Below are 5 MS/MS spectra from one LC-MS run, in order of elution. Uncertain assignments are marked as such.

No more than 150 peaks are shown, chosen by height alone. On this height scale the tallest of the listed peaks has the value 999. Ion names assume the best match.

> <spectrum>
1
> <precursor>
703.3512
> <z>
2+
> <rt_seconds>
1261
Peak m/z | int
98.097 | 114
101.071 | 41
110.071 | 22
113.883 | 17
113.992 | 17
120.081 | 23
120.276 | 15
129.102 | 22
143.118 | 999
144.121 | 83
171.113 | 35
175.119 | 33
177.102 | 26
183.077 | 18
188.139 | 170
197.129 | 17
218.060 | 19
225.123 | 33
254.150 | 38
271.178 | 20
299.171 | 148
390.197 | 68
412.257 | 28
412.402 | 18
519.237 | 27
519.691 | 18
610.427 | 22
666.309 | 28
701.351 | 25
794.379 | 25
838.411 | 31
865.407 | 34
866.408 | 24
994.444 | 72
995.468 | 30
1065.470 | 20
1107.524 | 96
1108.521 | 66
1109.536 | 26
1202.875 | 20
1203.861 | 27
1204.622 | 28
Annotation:
mz,ion
390.20,y3
519.24,y4
666.31,y5
794.38,y6
865.41,y7
994.44,y8
1107.52,y9
171.11,b1
299.17,b2
412.26,b3
129.10,y1-18
143.12,a1
271.18,a2
101.07,imm Q
120.08,imm F
144.12,a1 13C
866.41,y7 13C
1108.52,y9 13C
Best match: [+57.0215]-IQLEAQFENEK 0.90
Mods: carbamidomethylation on the N-terminus; Calculated monoisotopic mass: 1404.6885 Da; Mass error: -0.5 ppm; Precursor neutral mass: 1404.688 Da; Stretches of unproven order: N9-K11

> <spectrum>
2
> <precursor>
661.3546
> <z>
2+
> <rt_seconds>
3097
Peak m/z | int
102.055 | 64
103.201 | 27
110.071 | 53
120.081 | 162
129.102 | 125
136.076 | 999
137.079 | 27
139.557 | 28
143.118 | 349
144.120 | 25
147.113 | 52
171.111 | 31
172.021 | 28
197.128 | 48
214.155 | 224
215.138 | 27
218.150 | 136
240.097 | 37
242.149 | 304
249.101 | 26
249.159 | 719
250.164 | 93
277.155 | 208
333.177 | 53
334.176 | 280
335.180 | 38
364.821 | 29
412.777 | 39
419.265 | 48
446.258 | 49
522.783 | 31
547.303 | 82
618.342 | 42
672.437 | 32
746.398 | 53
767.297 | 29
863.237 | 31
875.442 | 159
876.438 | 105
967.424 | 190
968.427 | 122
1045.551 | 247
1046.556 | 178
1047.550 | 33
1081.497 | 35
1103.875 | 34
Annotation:
mz,ion
147.11,y1
218.15,y2
333.18,y3
446.26,y4
547.30,y5
618.34,y6
746.40,y7
875.44,y8
1045.55,y10
277.16,b2
334.18,b3
129.10,y1-18
249.16,a2
143.12,LG-28 internal
171.11,LG internal
197.13,TL-18 internal
215.14,TL internal
102.06,imm E
136.08,imm Y
137.08,imm Y 13C
144.12,LG-28 internal 13C
250.16,a2 13C
335.18,b3 13C
876.44,y8 13C
1046.56,y10 13C
Best match: YLGIEQATLN[+0.9840]AK 0.99
Mods: deamidation on N10; Calculated monoisotopic mass: 1320.6925 Da; Mass error: +1.6 ppm; Precursor neutral mass: 1320.695 Da; Stretches of unproven order: Y1-L2

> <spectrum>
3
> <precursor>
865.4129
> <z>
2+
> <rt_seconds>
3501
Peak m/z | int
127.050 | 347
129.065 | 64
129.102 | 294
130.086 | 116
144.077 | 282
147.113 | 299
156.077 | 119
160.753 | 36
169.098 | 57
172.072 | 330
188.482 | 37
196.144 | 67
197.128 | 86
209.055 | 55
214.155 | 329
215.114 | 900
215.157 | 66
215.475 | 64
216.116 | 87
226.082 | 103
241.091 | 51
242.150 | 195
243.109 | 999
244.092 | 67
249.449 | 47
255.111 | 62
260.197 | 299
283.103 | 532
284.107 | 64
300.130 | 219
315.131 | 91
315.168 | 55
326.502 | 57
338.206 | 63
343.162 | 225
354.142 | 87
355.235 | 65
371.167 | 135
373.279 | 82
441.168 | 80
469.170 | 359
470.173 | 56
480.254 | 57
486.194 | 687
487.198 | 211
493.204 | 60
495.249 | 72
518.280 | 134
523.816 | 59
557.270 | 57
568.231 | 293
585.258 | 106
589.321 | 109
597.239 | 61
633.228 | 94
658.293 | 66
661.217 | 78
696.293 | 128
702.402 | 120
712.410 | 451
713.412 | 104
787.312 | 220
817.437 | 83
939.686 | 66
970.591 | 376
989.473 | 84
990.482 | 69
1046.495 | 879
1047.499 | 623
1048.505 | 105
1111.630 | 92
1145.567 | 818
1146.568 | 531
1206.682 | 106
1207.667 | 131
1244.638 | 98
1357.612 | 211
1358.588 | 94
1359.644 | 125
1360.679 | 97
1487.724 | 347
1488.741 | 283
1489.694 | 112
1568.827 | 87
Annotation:
mz,ion
147.11,y1
260.20,y2
518.28,y4
589.32,y5
702.40,y6
817.44,y7
989.47,y9
495.25,y9(2+)
1046.50,y10
1145.57,y11
1244.64,y12
1487.72,y15
172.07,b1
243.11,b2
300.13,b3
371.17,b4
486.19,b5
585.26,b6
129.10,y1-18
130.09,y1-17
226.08,b2-17
283.10,b3-17
354.14,b4-17
469.17,b5-17
568.23,b6-17
144.08,a1
215.11,a2
557.27,a6
129.07,AG internal
244.09,GAD internal
315.13,AGAD internal
343.16,GADV internal
216.12,a2 13C
284.11,b3-17 13C
470.17,b5-17 13C
487.20,b5 13C
990.48,y9 13C
1047.50,y10 13C
1048.51,y10 13C2
1146.57,y11 13C
Best match: [+57.0215]-NAGADVVGGDDLAEEIK 0.30
Precursor neutral mass: 1728.811 Da

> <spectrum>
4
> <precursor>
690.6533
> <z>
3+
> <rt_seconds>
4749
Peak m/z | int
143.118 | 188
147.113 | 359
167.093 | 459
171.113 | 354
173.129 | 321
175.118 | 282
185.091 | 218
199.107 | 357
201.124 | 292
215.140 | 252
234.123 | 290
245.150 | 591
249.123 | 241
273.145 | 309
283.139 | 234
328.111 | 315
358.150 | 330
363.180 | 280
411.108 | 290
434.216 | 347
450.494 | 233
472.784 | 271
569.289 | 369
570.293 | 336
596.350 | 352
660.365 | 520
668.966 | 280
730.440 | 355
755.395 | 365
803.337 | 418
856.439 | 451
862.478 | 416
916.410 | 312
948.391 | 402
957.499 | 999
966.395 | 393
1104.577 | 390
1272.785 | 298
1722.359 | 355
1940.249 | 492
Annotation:
mz,ion
175.12,y1
569.29,y4
755.40,y6
856.44,y7
957.50,y8
1104.58,y9
358.15,b2
803.34,b6
966.40,b7
948.39,b7-18
167.09,a1
Best match: H[+57.0215]YTEQSYFTTSVAHWR 0.55; else [+57.0215]-HYTEQSYFTTSVAHWR 0.15
Precursor neutral mass: 2068.938 Da

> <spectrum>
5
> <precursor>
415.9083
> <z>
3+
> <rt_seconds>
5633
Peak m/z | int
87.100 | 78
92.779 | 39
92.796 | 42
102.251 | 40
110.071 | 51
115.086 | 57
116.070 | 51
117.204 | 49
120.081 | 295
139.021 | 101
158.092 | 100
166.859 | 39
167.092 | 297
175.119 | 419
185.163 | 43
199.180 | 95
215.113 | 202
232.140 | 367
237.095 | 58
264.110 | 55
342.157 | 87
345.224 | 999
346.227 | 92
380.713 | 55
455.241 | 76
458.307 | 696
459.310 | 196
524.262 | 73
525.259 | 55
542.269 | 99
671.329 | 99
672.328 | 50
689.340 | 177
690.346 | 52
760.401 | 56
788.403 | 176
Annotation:
mz,ion
175.12,y1
232.14,y2
345.22,y3
458.31,y4
455.24,b3
542.27,b4
689.34,b5
788.40,b6
158.09,y1-17
215.11,y2-17
524.26,b4-18
671.33,b5-18
110.07,imm H
120.08,imm F
346.23,y3 13C
459.31,y4 13C
672.33,b5-18 13C
690.35,b5 13C
Best match: [+57.0215]-LFHSFVILGR 0.70
Precursor neutral mass: 1244.703 Da

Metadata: Conditions of this sample: organism: Helicobacter pylori. Digestion protease: trypsin.